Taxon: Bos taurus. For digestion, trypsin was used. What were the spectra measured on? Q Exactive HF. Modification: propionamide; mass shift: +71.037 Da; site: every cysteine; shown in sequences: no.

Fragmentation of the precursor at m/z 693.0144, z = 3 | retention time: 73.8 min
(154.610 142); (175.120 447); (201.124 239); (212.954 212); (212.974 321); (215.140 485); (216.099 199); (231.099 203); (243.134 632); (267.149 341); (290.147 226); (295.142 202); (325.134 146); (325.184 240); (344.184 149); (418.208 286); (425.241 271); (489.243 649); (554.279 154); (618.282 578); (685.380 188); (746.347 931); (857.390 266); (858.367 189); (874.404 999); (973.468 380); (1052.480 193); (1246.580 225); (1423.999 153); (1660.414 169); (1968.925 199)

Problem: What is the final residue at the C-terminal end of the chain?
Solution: R (arginine).

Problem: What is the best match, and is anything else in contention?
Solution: ELVTELFGSQVQQEAQDR, probability 0.99

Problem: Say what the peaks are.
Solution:
- 175.120: y1
- 201.124: int(VT)
- 215.140: a2
- 216.099: int(SQ)
- 231.099: int(TE)
- 243.134: b2
- 290.147: y2
- 344.184: int(TEL)
- 418.208: y3
- 425.241: b4-H2O
- 489.243: y4
- 554.279: b5-H2O
- 618.282: y5
- 685.380: b6
- 746.347: y6
- 857.390: y7-NH3
- 874.404: y7
- 973.468: y8

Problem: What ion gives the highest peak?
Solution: m/z 874.404 = y7; the last 7 residues (QQEAQDR), charge 1+.

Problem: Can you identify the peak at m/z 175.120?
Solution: m/z 175.120 is labelled y1, which refers to the last residue (R), charge 1+.